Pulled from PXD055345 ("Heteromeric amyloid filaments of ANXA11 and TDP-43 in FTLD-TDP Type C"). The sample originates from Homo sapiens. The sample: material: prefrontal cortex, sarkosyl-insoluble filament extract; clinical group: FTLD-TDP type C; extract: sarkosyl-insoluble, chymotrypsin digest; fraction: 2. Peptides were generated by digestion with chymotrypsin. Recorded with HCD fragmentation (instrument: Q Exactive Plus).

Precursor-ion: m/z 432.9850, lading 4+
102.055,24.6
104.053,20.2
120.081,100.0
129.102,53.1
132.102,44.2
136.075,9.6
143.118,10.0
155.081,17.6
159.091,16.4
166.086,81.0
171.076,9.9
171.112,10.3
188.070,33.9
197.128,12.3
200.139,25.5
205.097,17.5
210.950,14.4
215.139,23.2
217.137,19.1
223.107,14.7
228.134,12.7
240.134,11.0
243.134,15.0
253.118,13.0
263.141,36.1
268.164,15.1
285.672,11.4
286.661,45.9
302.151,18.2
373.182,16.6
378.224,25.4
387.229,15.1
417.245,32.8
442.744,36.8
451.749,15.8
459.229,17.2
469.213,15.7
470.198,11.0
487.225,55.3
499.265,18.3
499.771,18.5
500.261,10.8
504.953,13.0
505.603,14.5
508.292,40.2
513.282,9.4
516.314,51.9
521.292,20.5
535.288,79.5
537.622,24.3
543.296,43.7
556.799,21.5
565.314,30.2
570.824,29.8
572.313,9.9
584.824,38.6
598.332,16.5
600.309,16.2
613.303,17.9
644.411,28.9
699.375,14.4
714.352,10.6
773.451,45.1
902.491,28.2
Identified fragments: y1+ +L at 132.102, y3+ +RE at 417.245, y4+ +V at 516.314, y5+ +K at 644.411, y6+ +E at 773.451, y6++ at 387.229, y7+ +E at 902.491, y7++ at 451.749, y8++ +L at 508.292, y9++ +N at 565.314, y12+++ +RNL at 504.953, y13+++ +D at 543.296, b3+ +TDR at 373.182, b4+ +N at 487.225, b5+ +L at 600.309, b6+ +N at 714.352, y2-H2O+ at 243.134, y6-H2O++ at 378.224, y7-H2O++ at 442.744, y9-NH3++ at 556.799, b4-H2O+ at 469.213, b4-NH3+ at 470.198, a4+ at 459.229, a5+ at 572.313, int(DRNL) at 499.265, immonium E at 102.055
Peptide call: TDRNLNLEEKVREL
Reliability: 99%
Modifications: none; Elemental formula: C72H125N23O26; Error: -3.3 ppm; Explained intensity: 42%; Organism: Homo sapiens; Order not shown by the fragments: R12-E13